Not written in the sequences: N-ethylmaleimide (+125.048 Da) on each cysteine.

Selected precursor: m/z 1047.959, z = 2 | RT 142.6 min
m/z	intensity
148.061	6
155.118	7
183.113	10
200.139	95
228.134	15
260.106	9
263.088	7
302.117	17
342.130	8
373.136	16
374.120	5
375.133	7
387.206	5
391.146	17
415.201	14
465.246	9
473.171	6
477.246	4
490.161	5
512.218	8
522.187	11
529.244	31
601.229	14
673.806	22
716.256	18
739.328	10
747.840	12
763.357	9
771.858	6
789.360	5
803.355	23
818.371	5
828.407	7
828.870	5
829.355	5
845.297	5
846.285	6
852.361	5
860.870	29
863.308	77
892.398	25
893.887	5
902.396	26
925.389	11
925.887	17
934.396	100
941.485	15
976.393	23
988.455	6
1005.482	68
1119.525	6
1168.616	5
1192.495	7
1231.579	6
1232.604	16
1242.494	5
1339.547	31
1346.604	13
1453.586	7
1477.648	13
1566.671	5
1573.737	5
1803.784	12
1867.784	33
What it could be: {"NIPGM(ox)LNPHELPEDMQDE": "99%"}
PTMs: oxidation on M5 | Formula: C87H135N23O33S2 | Calculated mass: 2093.9034 Da | Explained intensity: 69% | Bonds covered: 11 of 17 | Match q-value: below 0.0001 | Measured neutral mass: 2093.903 Da | Residues whose order the peaks leave open: N1-I2, P3-M5, H9-E10, P12-D14
Identified fragments: y1 = 148.061, y2 = 263.088, y3 = 391.146, y4 = 522.187, y7 = 863.308, y8 = 976.393, y10 = 1242.494, y11 = 1339.547, y12 = 1453.586, y13 = 1566.671, y16 = 1867.784, y16²⁺ = 934.396, b2 = 228.134, b5 = 529.244, b10 = 1119.525, b11 = 1232.604, b14 = 1573.737, y3-H2O = 373.136, y3-NH3 = 374.120, y7-H2O = 845.297, y7-NH3 = 846.285, y16-CH4SO = 1803.784, y16-CH4SO²⁺ = 902.396, y16-H2O²⁺ = 925.389, y16-NH3²⁺ = 925.887, b5-CH4SO = 465.246, b5-NH3 = 512.218, b11-CH4SO = 1168.616, a2 = 200.139, int MQ = 260.106, int PGM(ox) = 302.117, int PED = 342.130, int DMQ = 375.133, int IPGM(ox) = 415.201, int PEDM = 473.171, int PHEL = 477.246, int DMQD = 490.161, int PEDMQ = 601.229, int PEDMQD = 716.256

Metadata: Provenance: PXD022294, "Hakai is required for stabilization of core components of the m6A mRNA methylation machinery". Source species: Drosophila melanogaster. Recorded for this sample: strain: S2R+; material: cells; genotype: control knockdown (lacZ dsRNA). The proteins were cleaved with trypsin. Instrument: Q Exactive Plus (fragmentation by HCD).